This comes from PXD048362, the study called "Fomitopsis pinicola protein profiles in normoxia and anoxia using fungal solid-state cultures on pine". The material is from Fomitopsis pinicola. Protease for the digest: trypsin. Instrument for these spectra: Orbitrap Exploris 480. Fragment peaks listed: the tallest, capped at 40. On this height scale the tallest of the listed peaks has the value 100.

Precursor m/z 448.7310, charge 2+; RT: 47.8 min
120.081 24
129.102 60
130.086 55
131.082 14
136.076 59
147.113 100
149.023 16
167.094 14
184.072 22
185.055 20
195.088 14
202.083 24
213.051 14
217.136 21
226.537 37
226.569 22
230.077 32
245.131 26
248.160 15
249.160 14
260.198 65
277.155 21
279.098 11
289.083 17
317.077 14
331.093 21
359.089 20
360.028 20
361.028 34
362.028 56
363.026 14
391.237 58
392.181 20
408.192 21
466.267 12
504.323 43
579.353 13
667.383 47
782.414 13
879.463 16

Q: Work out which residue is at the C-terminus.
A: Residue: lysine (K).

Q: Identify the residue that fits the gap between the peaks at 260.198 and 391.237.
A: Here the gap is 131.039, a match for methionine (M) with its residue mass of 131.040.

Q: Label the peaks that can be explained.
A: 147.11 is y1 +K, 260.20 is y2 +L, 391.24 is y3 +M, 504.32 is y4 +L, 667.38 is y5 +Y, 782.41 is y6 +D, 230.08 is b2 +ND, 129.10 is y1-H2O, 130.09 is y1-NH3, 213.05 is b2-NH3, 202.08 is a2, 217.14 is internal LM-CO, 245.13 is internal LM, 249.16 is internal YL-CO, 277.16 is internal YL, 279.10 is internal DY, 392.18 is internal DYL, 408.19 is internal YLM, 136.08 is imm Y

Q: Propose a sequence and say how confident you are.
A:
- NDYLMLK: 99%